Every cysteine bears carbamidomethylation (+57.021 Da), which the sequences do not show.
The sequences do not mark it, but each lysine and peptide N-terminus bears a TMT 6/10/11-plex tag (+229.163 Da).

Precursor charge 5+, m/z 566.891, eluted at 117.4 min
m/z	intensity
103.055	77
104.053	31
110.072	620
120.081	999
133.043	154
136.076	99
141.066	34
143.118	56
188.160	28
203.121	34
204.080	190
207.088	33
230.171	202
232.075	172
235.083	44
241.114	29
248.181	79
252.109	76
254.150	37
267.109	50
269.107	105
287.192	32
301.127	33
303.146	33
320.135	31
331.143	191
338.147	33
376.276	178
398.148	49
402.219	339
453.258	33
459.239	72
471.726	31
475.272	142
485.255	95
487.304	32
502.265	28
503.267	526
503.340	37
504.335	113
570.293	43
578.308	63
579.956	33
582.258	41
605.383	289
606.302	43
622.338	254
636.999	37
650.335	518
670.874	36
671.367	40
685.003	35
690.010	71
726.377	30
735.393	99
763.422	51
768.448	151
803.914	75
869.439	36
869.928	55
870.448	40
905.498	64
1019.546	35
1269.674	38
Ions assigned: immonium M (104.053), immonium H (110.072), immonium F (120.081), immonium C(cam) (133.043), immonium Y (136.076), int. CA-CO (204.080), tag ion (230.171), int. CA (232.075), int. MH-CO (241.114), int. HN (252.109), int. HE (267.109), int. MH (269.107), b1+ (287.192), int. HY (301.127), int. HEA-H2O (320.135), int. CAV (331.143), int. HEA (338.147), y1+ (376.276), int. MHE (398.148), b2+ (402.219), y5++ (453.258), a3+ (475.272), b3-H2O+ (485.255), y2-NH3+ (487.304), b3+ (503.267), y2+ (504.335), y7-NH3++ (570.293), y12+++ (579.956), y3+ (605.383), a4+ (622.338), b4+ (650.335), y9++ (670.874), y15+++ (690.010), y10-H2O++ (726.377), y10++ (735.393), b5+ (763.422), y4+ (768.448), y11++ (803.914), y12++ (869.439), y5+ (905.498), y6+ (1019.546), y8+ (1269.674)
Best candidate: GDTFICAVMHEALHNHYTQK
Estimated probability: 99%
Mods: only the fixed ones
Formula: C119[13C]8H194N32[15N]2O35S2
Calculated monoisotopic mass: 2829.4096 Da
Matched intensity: 87%
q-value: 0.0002
Observed mass: 2829.419 Da

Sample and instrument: Source organism: Canis lupus familiaris. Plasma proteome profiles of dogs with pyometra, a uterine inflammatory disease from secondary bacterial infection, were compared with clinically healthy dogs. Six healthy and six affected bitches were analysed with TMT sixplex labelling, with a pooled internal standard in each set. Experimental condition: material: blood plasma. Digestion: trypsin. The peptides were measured on Q Exactive Plus.